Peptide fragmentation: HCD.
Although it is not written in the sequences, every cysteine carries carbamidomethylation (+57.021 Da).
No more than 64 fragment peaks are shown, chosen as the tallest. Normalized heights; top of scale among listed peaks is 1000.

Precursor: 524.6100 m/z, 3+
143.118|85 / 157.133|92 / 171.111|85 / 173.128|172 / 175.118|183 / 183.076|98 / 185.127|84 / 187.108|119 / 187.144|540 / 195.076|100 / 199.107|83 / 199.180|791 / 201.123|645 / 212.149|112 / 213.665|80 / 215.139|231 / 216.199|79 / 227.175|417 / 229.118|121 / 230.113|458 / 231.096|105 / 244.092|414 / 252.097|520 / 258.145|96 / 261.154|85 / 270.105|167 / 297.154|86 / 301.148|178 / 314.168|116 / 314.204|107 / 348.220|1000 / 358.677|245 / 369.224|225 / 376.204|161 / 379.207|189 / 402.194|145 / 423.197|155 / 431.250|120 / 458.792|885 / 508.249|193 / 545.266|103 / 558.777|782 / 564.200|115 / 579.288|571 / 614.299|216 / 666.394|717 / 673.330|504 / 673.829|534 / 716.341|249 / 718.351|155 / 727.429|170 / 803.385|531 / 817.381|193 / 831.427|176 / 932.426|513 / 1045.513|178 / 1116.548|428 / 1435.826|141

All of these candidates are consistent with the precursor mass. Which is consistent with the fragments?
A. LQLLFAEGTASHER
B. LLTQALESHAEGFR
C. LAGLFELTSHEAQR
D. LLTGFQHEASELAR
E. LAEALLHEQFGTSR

Which one? B, LLTQALESHAEGFR.

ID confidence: 0.99
Explained peaks: 175.118: y1, 379.207: y3, 508.249: y4, 579.288: y5, 716.341: y6, 358.677: y6++, 803.385: y7, 402.194: y7++, 932.426: y8, 1045.513: y9, 1116.548: y10, 558.777: y10++, 673.330: y12++, 227.175: b2, 614.299: y11-NH3++, 199.180: a2, 301.148: internal-TQA, 673.829: y12++ isotope